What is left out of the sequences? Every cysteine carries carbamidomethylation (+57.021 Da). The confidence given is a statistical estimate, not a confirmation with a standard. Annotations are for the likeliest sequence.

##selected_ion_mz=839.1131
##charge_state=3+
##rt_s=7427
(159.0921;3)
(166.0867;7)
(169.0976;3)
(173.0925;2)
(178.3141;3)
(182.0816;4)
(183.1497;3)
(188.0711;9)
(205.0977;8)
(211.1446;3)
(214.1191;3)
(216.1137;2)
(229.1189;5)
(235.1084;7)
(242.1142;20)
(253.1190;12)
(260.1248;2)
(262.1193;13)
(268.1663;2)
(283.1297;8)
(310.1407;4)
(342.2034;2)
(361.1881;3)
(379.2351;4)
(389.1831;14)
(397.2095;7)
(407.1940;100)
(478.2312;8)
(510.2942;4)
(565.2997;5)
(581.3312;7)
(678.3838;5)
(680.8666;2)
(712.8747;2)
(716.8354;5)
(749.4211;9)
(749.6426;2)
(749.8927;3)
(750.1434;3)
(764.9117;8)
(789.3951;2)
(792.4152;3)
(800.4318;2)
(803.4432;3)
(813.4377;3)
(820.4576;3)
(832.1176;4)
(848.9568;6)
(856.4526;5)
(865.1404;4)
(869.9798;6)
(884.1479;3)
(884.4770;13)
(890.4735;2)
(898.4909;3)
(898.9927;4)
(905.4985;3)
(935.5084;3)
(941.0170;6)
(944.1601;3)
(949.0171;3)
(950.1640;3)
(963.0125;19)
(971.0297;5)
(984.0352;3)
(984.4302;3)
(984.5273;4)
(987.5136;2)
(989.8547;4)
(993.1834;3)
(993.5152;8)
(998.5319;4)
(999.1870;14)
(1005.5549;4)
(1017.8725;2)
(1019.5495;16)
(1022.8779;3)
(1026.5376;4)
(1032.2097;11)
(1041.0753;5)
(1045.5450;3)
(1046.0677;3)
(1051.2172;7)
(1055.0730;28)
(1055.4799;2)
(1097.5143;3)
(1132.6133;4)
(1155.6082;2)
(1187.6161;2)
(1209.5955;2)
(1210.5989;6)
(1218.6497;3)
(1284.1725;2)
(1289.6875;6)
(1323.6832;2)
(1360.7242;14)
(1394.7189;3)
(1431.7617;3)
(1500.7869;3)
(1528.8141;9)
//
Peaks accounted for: 166.0867 y1 +F, 253.1190 y2 +S, 310.1407 y3 +G, 407.1940 y4 +P, 478.2312 y5 +A, 987.5136 y10, 1155.6082 y12 +PA, 229.1189 b2 +ID, 342.2034 b3 +L, 803.4432 b8, 890.4735 b9 +S, 1218.6497 b12 +KEA, 1289.6875 b13 +A, 1360.7242 b14 +A, 680.8666 b14++, 1528.8141 b16 +PA, 764.9117 b16++, 813.4377 b17++ +P, 869.9798 b18++ +I, 898.4909 b19++ +G, 963.0125 b20++ +E, 1019.5495 b21++ +L, 1055.0730 b22++ +A, 235.1084 y2-H2O, 389.1831 y4-H2O, 565.2997 b11-H2O++, 1046.0677 b22-H2O++, 169.0976 AP internal, 183.1497 LP-CO internal, 211.1446 LP internal, 214.1191 AAA internal, 242.1142 PGS internal, 268.1663 LPG internal, 379.2351 PAPI internal, 397.2095 PIGE internal, 510.2942 PIGEL internal, 581.3312 PIGELA internal, 898.9927 b19++ iso1
Peptide call: IDLPGLGHSKEAAAPAPIGELAPGSF
Match confidence: 99%
Other possibilities: none in contention
Formula: C114H179N29O35; Monoisotopic mass: 2514.3118 Da; Bonds covered: 17 of 25; Source protein: Putative protein-lysine deacylase ABHD14B (ABHD14B, Q96IU4); Protein's organism: Homo sapiens; Specificity: one end was not made by the enzyme; Residues whose order the peaks leave open: I1-D2, P4-H8, K10-A12, P15-A16

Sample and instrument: Source organism: Homo sapiens. Experimental condition: method: Orbitrap Fusion Lumos, chymotrypsin digest, EThcD. Protein digestion was performed with chymotrypsin. For these spectra the fragmentation method was HCD.